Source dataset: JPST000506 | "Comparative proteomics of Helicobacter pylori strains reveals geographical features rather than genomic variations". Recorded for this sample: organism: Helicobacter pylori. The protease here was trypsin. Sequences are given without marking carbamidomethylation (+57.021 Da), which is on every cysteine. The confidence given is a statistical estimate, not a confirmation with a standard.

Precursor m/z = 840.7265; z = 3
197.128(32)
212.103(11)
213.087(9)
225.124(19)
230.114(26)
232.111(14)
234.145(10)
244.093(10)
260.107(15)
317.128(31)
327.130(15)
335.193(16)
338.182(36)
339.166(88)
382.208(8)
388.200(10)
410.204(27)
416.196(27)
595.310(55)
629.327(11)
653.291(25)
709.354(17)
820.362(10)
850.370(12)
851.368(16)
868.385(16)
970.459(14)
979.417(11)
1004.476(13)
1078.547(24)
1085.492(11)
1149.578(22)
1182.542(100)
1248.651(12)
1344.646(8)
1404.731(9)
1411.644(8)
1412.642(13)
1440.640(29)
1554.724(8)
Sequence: [Gln->pyro-Glu]-QLNANENTQITQPDNFNPYTSK
ID confidence: near certain, 99%
Alternatives: nothing close
Modifications: cyclisation to pyroglutamate on the N-terminus
Precursor error: +0.5 ppm
Bond coverage: 13 of 21
Measured neutral mass: 2519.158 Da
Ions assigned: 197.128: a2+, 212.103: internal-NP, 213.087: internal-PD, 225.124: b2+, 230.114: internal-TQ, 234.145: y2+, 244.093: internal-NE, 327.130: internal-PDN, 335.193: y3+, 339.166: b3+, 382.208: a4+, 410.204: b4+, 595.310: y5+, 653.291: b6+, 709.354: y6+, 850.370: b8-H2O+, 868.385: b8+, 970.459: y8+, 979.417: b9-NH3+, 1085.492: y9+, 1182.542: y10+, 1411.644: y12+, 1412.642: y12+ 13C